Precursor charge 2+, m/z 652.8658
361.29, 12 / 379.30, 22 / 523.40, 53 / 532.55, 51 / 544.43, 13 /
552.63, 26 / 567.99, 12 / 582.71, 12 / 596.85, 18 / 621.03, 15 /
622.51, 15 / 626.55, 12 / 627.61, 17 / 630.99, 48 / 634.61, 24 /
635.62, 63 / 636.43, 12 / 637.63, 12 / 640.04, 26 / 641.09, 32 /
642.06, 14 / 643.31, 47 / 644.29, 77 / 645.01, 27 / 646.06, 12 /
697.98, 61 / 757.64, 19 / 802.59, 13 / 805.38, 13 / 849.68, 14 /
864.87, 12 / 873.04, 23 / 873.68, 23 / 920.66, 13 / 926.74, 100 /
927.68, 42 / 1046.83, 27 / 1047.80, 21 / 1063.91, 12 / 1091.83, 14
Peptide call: LQHPWVGVVNR
P(correct): 90%
PTMs: none | Elemental formula: C60H93N19O14 | Monoisotopic mass: 1303.7149 Da | Error: +1.6 ppm | Matched intensity: 34% | Backbone bonds with an ion: 4 of 10 | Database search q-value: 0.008 | Protein match: Uncharacterized protein DL1A-1 (DL1A-1, D8SVZ5) | Taxon: Selaginella moellendorffii | Precursor neutral mass: 1303.717 Da | Residues the ladder does not order: L1-Q2, P4-W5, G7-R11
Assignments:
b3-18: 361.29
b3: 379.30
y9^2: 532.55
y5: 544.43
y6: 643.31
parent-18^2: 644.29
y8: 926.74
y8+i: 927.68

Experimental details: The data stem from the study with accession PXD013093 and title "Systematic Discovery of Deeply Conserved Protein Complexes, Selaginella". The sample under study is from Selaginella moellendorffii. Proteolysis: trypsin. MS/MS acquired on Orbitrap Fusion Lumos. Fragment m/z values are accurate only to about 0.5.